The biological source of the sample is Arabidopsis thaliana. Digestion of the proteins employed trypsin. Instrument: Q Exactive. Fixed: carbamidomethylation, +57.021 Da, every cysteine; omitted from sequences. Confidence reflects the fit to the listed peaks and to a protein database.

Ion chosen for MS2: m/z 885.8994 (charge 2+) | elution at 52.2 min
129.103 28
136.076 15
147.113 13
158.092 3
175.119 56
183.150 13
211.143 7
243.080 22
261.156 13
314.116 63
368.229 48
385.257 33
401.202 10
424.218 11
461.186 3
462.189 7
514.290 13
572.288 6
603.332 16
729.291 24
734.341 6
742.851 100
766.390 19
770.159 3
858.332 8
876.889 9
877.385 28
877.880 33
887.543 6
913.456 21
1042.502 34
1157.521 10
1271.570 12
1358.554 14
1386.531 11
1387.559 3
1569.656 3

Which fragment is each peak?
175.119 (y1 +R); 385.257 (y3 +PL); 603.332 (y5 +SM); 766.390 (y6 +Y); 913.456 (y7 +F); 1042.502 (y8 +E); 1157.521 (y9 +D); 1271.570 (y10 +N); 742.851 (y12^2+ +GR); 729.291 (b7); 858.332 (b8 +E); 1386.531 (b12); 158.092 (y1-NH3); 368.229 (y3-NH3); 734.341 (y12-NH3^2+); 876.889 (precursor-H2O^2+); 877.385 (precursor-NH3^2+); 183.150 (internal-PL-CO); 211.143 (internal-PL); 136.076 (Y immonium); 877.880 (precursor-NH3^2+ iso1)

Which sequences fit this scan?
NGDGRNDEFYSMPLR
ID confidence: firm

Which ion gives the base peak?
The annotation at m/z 742.851 is y12^2+, which stands for the last 12 residues (GRNDEFYSMPLR), charge 2+.